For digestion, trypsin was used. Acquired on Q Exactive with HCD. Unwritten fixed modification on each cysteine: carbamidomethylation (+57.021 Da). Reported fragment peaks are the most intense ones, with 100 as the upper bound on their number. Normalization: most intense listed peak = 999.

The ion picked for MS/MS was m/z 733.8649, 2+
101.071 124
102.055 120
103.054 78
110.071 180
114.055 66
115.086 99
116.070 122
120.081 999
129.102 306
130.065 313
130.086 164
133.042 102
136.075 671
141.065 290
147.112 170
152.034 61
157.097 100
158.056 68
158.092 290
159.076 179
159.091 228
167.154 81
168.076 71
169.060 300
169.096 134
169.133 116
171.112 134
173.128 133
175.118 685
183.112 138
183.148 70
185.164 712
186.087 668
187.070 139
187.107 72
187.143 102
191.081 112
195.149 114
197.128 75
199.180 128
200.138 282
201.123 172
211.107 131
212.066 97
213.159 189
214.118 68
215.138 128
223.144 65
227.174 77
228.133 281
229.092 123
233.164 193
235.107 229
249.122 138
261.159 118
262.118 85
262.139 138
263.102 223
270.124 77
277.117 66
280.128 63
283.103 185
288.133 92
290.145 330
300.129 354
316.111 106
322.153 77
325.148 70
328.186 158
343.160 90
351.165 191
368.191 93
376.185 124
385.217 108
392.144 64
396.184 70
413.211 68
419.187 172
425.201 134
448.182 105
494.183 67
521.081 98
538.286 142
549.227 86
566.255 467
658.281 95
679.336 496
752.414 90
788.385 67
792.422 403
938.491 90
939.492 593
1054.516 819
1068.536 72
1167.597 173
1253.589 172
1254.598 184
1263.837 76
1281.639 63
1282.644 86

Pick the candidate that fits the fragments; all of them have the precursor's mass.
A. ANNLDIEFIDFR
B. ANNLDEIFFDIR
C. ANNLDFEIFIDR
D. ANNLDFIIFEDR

The answer is D.

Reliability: 99%
Marked peaks: 102.055 Imm-E | 120.081 Imm-F | 158.092 a2 | 168.076 b2-H2O | 169.060 b2-NH3 | 175.118 y1 | 186.087 b2 | 199.180 int(II-CO) | 200.138 int(NL-CO) | 227.174 int(II) | 228.133 int(NL) | 229.092 int(NN) | 233.164 int(FI-CO) | 235.107 int(DF-CO) | 249.122 int(FE-CO) | 261.159 int(FI) | 263.102 int(DF) | 277.117 int(FE) | 283.103 b3-NH3 | 290.145 y2 | 300.129 b3 | 343.160 int(NLD) | 376.185 int(LDF) | 385.217 a4 | 392.144 int(FED) | 396.184 b4-NH3 | 413.211 b4 | 419.187 y3 | 549.227 y4-NH3 | 566.255 y4 | 658.281 b6-NH3 | 679.336 y5 | 788.385 b7 | 792.422 y6 | 939.492 y7 | 1054.516 y8 | 1167.597 y9 | 1281.639 y10 | 1282.644 y10 isotope
Another precursor seems to contribute: IVDAEWTILYDK, charge 2, m/z 733.38; its peaks: 147.112 y1 | 213.159 b2 | 262.139 y2 | 328.186 b3 | 425.201 y3 | 538.286 y4 | 752.414 y6 | 938.491 y7